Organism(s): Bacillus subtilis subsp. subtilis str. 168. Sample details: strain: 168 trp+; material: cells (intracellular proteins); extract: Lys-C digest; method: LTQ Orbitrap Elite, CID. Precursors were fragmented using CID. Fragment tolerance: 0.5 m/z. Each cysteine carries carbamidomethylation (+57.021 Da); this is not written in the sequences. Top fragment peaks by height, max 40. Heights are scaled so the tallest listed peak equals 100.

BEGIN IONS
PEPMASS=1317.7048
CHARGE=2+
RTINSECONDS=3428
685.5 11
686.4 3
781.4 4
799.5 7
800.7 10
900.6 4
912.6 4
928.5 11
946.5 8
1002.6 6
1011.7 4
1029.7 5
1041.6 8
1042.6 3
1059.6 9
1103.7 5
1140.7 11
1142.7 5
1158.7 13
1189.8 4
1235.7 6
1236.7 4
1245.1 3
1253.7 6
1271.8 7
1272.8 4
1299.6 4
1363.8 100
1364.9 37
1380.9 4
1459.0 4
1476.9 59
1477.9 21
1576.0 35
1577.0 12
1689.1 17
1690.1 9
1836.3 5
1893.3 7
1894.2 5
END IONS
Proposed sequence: EQLLEEGFIVLPYTSDDVVLARK (firm, 99%)
Modified residues: none; Chemical formula: C120H192N28O38; Monoisotopic mass: 2633.3952 Da; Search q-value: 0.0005; Protein: Thiazole synthase (thiG, O31618); Measured neutral mass: 2633.395 Da; Termini: one end was not made by the enzyme
Ion assignments:
  1363.8 y_12
  1476.9 y_13
  1364.9 y_12+i
  1576.0 y_14
  1477.9 y_13+i
  1689.1 y_15
  1158.7 b_10
  1577.0 y_14+i
  685.5 y_6
  928.5 b_8-H2O
  1140.7 b_10-H2O
  800.7 y_7
  1690.1 y_15+i
  1059.6 b_9
  1041.6 b_9-H2O
  946.5 b_8
  1271.8 b_11
  799.5 b_7
  1002.6 y_9
  1103.7 y_10
  1459.0 y_13-H2O
  1011.7 y_18^2
  781.4 b_7-H2O
  1272.8 b_11+i
  686.4 y_6+i